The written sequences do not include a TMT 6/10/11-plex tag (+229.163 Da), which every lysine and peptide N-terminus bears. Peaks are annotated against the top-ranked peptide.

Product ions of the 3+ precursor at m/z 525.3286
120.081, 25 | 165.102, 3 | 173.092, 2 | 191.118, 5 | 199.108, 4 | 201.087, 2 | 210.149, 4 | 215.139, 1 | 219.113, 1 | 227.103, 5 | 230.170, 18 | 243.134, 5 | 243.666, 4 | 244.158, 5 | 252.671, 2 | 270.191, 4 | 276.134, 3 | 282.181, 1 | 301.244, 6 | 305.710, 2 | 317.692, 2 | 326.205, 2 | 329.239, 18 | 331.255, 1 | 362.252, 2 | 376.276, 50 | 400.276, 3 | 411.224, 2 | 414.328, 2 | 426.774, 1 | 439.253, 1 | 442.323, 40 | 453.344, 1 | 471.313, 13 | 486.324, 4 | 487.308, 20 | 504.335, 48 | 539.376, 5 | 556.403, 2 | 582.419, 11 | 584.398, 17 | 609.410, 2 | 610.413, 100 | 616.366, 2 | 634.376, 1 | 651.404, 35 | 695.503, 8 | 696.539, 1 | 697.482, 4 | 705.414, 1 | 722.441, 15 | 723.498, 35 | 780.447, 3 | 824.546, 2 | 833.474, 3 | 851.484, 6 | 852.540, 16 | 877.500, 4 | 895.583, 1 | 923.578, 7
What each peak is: {"immonium F": 120.081, "internal EA-CO": 173.092, "internal AF-CO": 191.118, "internal EA": 201.087, "internal IE-CO": 215.139, "internal AF": 219.113, "cleaved tag": 230.170, "internal IE": 243.134, "y2-NH3++": 244.158, "y2++": 252.671, "internal FQ": 276.134, "internal LPA": 282.181, "a1": 301.244, "y3-NH3++": 317.692, "y3++": 326.205, "b1": 329.239, "y1": 376.276, "internal PAIE": 411.224, "a2": 414.328, "b2": 442.323, "y2-H2O": 486.324, "y2-NH3": 487.308, "y2": 504.335, "b3": 539.376, "a4": 582.419, "b4": 610.413, "y3-NH3": 634.376, "y3": 651.404, "a5": 695.503, "y4-NH3": 705.414, "y4": 722.441, "b5": 723.498, "a6": 824.546, "y5-H2O": 833.474, "y5": 851.484, "b6": 852.540, "a7": 895.583, "b7": 923.578}
Sequence: VLPAIEAFQK
Assignment confidence: 99%
Next best: none found
Mods: only the fixed ones | Monoisotopic mass: 1572.9645 Da | Precursor error: -0.3 ppm | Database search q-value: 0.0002 | Source protein: LD10016p (Dmel\CG2004, Q9W3C3) | Protein positions: 105-114 | Neutral mass: 1572.964 Da

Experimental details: Material from Drosophila melanogaster was analysed. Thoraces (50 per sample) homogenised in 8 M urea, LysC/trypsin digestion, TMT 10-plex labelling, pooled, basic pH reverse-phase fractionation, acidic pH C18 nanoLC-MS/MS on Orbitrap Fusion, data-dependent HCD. Experimental condition: run type: fraction series; strain: w1118; material: thorax (skeletal muscle), male; mixed conditions: age 1 week and 8 weeks; fraction: 11. The protease used was trypsin. The spectra come from Orbitrap Fusion, and fragmentation was by HCD.